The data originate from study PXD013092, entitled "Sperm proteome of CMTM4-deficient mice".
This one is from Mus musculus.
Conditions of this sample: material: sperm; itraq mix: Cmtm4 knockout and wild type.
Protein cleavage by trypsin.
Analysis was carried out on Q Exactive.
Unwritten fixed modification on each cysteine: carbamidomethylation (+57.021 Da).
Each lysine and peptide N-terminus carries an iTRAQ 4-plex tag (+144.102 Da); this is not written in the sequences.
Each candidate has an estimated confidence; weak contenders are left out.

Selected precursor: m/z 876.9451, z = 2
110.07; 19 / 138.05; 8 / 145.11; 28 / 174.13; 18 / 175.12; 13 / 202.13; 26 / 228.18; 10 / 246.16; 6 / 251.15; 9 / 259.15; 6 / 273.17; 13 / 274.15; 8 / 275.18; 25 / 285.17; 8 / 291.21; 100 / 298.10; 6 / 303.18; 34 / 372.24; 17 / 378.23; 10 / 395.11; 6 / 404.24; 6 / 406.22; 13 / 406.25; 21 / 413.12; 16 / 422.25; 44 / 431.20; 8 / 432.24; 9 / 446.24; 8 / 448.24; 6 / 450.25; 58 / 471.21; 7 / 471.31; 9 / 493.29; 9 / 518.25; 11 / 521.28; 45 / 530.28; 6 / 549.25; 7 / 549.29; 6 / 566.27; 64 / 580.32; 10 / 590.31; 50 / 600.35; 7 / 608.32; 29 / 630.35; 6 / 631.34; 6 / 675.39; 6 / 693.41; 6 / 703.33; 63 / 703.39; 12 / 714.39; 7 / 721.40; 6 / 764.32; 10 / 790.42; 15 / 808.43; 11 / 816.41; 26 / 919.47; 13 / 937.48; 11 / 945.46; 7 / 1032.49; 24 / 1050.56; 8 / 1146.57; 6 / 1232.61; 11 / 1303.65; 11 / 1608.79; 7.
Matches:
#1 GTFASLSELHCDK: 99%
Theoretical neutral mass: 1751.8756 Da
Error: +0.0 ppm
Bonds covered: 12 of 12
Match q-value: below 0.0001
Measured neutral mass: 1751.876 Da
Peak annotations:
291.21: y1
566.27: y3
703.33: y4
450.25: b3
590.31: b5-18
521.28: b4
422.25: a3
303.18: b2
608.32: b5
145.11: intact tag
816.41: y5
202.13: b1
275.18: a2
1032.49: y7
406.25: y2
110.07: Imm-H
174.13: a1
413.12: int(HCD)
790.42: b7-18
919.47: b8-18
703.39: b6-18
808.43: b7
937.48: b8
1232.61: y9
1303.65: y10
580.32: a5
493.29: a4
251.15: int(LH)
432.24: b3-18
285.17: b2-18
1050.56: b9
945.46: y6
549.25: y3-17
693.41: a6
298.10: int(HC)
721.40: b6